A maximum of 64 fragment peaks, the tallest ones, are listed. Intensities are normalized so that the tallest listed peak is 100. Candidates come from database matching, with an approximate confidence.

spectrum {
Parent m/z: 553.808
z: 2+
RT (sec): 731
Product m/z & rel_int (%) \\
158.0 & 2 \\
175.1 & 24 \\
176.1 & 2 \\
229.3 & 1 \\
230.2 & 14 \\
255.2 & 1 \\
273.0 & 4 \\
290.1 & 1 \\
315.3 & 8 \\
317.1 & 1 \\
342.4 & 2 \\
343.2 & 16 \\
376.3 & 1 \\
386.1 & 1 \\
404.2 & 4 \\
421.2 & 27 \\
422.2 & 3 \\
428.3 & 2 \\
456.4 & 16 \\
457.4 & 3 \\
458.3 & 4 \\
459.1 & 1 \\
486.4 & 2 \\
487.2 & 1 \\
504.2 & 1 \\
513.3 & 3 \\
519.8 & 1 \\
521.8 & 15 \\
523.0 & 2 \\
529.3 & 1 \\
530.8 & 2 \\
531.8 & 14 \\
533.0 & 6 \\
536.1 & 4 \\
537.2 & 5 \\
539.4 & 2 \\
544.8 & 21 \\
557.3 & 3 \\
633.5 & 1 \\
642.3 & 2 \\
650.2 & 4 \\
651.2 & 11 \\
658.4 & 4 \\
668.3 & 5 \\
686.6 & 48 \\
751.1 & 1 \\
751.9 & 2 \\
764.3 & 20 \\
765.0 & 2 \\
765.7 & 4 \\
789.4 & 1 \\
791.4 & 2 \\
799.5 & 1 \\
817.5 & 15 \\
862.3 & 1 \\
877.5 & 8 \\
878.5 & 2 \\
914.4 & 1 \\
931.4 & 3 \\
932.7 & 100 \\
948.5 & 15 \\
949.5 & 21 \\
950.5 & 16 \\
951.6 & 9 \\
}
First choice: [TMT6plex]-LITEMDR - confident
Elemental formula: C44[13C]4H84N11[15N]O15S; Calculated mass: 1105.6004 Da; Backbone bonds with an ion: 6 of 6; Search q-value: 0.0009; From protein: Golgin subfamily B member 1 (GOLGB1, Q14789)
Annotated peaks: 175.1 [y1]; 421.2 [y3]; 651.2 [y5]; 764.3 [y6]; 343.2 [b1]; 456.4 [b2]; 557.3 [b3]; 686.6 [b4]; 817.5 [b5]; 932.7 [b6]; 273.0 [y2-NH3]; 404.2 [y3-NH3]; 539.4 [b3-H2O]; 668.3 [b4-H2O]; 315.3 [a1]; 658.4 [a4]; 544.8 [precursor-H2O 2+]; 422.2 [y3 iso1]; 457.4 [b2 iso1]

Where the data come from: The sample comes from Homo sapiens. The sample: material: cell line lysate. The digesting enzyme was trypsin. Spectra were acquired by CID fragmentation; the instrument was Orbitrap Fusion. Fragments were measured at unit resolution, so match them within 0.5 m/z.